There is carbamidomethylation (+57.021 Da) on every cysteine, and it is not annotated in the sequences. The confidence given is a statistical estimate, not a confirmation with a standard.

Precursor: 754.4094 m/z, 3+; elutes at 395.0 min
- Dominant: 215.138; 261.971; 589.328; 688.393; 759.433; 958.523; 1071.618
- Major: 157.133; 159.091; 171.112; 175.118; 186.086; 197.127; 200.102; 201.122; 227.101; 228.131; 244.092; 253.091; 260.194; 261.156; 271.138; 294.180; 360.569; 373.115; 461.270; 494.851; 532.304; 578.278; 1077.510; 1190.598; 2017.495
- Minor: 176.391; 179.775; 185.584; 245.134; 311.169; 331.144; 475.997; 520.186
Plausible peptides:
- VAFTGSTEVGQIIAQAVGASNLK | fairly confident, 90%
Mods: none
Molecular formula: C99H165N27O33
Monoisotopic mass: 2260.2063 Da
Matched intensity: 52%
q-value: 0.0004
Source protein: Aldehyde dehydrogenase domain-containing protein (TRIADDRAFT_37388, B3RSM9)
Ion assignments:
171.112 b2
186.086 GQ internal
200.102 AQ internal
228.131 NL internal
260.194 y2
271.138 AQA internal
461.270 y4
532.304 y5
589.328 y6
688.393 y7
759.433 y8
958.523 y10
1071.618 y11
1077.510 b11
1190.598 b12

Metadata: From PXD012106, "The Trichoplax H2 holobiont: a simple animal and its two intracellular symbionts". Species sampled: Trichoplax sp. H2. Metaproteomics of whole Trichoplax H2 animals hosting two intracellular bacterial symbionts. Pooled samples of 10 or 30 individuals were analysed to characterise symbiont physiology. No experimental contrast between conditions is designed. Protease used: trypsin. MS2 spectra: HCD, acquired on Q Exactive.